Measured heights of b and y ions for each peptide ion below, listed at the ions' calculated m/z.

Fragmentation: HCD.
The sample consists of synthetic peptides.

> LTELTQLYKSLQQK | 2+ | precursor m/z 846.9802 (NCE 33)
* 147.113|35.72% y1+
* 215.139|66.65% b2+
* 275.171|36.91% y2+
* 344.182|88.09% b3+
* 403.230|19.04% y3+
* 457.266|30.96% b4+
* 504.298|3.57% y8++
* 516.314|21.42% y4+
* 558.313|15.48% b5+
* 568.327|16.66% y9++
* 603.346|66.65% y5+
* 618.851|30.96% y10++
* 675.393|45.24% y11++
* 686.372|25.00% b6+
* 709.898|3.57% b12++
* 731.441|58.35% y6+
* 739.914|48.80% y12++
* 773.927|4.76% b13++
* 790.438|33.33% y13++
* 799.456|16.66% b7+
* 894.504|100.00% y7+
* 962.519|10.71% b8+
* 1007.588|73.83% y8+
* 1090.614|8.33% b9+
* 1135.647|42.85% y9+
* 1177.646|10.71% b10+
* 1236.695|77.39% y10+
* 1290.730|5.95% b11+
* 1349.779|22.62% y11+
* 1418.789|15.48% b12+
* 1478.821|14.28% y12+

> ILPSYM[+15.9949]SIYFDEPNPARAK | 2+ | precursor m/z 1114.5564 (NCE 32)
* 227.175|8.00% b2+
* 374.251|2.00% y3+
* 542.341|10.00% y5+
* 721.359|1.00% b6+
* 753.437|27.00% y7+
* 808.391|3.00% b7+
* 827.898|3.00% y14++
* 882.479|27.00% y8+
* 909.430|8.00% y15++
* 921.475|4.00% b8+
* 952.946|3.00% y16++
* 997.506|15.00% y9+
* 1001.472|100.00% y17++
* 1058.014|9.00% y18++
* 1144.575|18.99% y10+
* 1307.638|29.00% y11+
* 1420.722|5.00% y12+
* 1507.754|8.00% y13+

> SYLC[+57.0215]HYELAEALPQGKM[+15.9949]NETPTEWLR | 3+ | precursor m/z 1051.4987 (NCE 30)
* 175.119|13.16% y1+
* 251.103|15.78% b2+
* 364.187|7.89% b3+
* 474.282|13.16% y3+
* 569.255|2.63% b9++
* 633.777|13.16% b10++
* 661.276|15.78% b5+
* 669.295|10.53% b11++
* 739.359|15.78% y12++
* 801.425|36.84% y6+
* 803.388|2.63% y13++
* 824.340|18.42% b6+
* 851.914|100.00% y14++
* 902.473|23.68% y7+
* 908.457|7.89% y15++
* 943.975|7.89% y16++
* 953.382|18.42% b7+
* 1008.496|7.89% y17++
* 1031.516|10.53% y8+
* 1044.015|7.89% y18++
* 1066.466|23.68% b8+
* 1100.557|7.89% y19++
* 1137.503|21.06% b9+
* 1145.559|15.78% y9+
* 1165.078|7.89% y20++
* 1246.610|18.42% y21++
* 1266.546|18.42% b10+
* 1292.594|13.16% y10+
* 1315.139|15.78% y22++
* 1337.583|36.84% b11+
* 1450.667|34.20% b12+
* 1451.697|21.06% y24++
* 1477.710|10.53% y12+
* 1702.822|13.16% y14+

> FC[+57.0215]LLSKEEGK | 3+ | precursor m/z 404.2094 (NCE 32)
* 147.113|13.00% y1+
* 204.134|39.99% y2+
* 295.661|3.00% y5++
* 308.106|35.01% b2+
* 333.177|23.00% y3+
* 339.177|16.00% y6++
* 395.719|21.00% y7++
* 421.190|12.00% b3+
* 452.261|15.00% y8++
* 462.219|37.01% y4+
* 532.276|20.00% y9++
* 590.314|21.00% y5+
* 677.346|100.00% y6+
* 790.430|66.99% y7+
* 903.515|6.00% y8+

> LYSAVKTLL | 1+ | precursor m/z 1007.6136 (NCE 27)
* 277.155|5.00% b2+
* 364.187|5.00% b3+
* 435.224|29.00% b4+
* 474.329|54.98% y4+
* 534.292|47.00% b5+
* 573.397|18.01% y5+
* 644.434|5.00% y6+
* 662.387|23.00% b6+
* 731.466|12.00% y7+
* 763.435|89.99% b7+
* 876.519|100.00% b8+
* 894.529|5.00% y8+

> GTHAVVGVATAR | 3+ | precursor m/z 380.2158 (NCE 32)
* 175.119|30.00% y1+
* 246.156|17.00% y2+
* 296.135|23.00% b3+
* 347.204|46.00% y3+
* 367.172|47.00% b4+
* 418.241|100.00% y4+
* 466.241|25.00% b5+
* 517.309|8.00% y5+
* 565.309|4.00% b6+
* 574.331|25.00% y6+
* 622.331|28.00% b7+
* 721.399|4.00% b8+

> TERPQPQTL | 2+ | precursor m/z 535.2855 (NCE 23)
* 132.102|7.00% y1+
* 231.098|6.00% b2+
* 233.150|50.98% y2+
* 306.659|2.00% b5++
* 355.185|4.00% b6++
* 361.208|1.00% y3+
* 387.199|21.00% b3+
* 419.214|31.01% b7++
* 458.261|50.98% y4+
* 469.738|95.02% b8++
* 612.310|100.00% b5+
* 683.372|12.00% y6+
* 709.363|3.00% b6+
* 837.421|68.02% b7+
* 839.473|6.00% y7+
* 938.469|12.00% b8+

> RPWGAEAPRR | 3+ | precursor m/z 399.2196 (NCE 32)
* 166.114|3.00% y2++
* 175.119|62.01% y1+
* 214.640|12.00% y3++
* 250.159|100.00% y4++
* 254.161|14.00% b2+
* 284.653|3.00% b5++
* 314.680|3.00% y5++
* 331.220|3.00% y2+
* 349.174|1.00% b6++
* 350.198|3.00% y6++
* 378.709|16.00% y7++
* 428.273|13.00% y3+
* 433.219|1.00% b8++
* 440.240|3.00% b3+
* 471.749|34.01% y8++
* 497.262|36.01% b4+
* 499.310|8.00% y4+
* 511.270|9.00% b9++
* 520.275|91.02% y9++
* 568.299|34.01% b5+
* 628.353|3.00% y5+
* 697.342|38.99% b6+
* 756.411|9.00% y7+
* 768.379|7.00% b7+
* 865.432|3.00% b8+
* 942.490|4.00% y8+
* 1039.543|1.00% y9+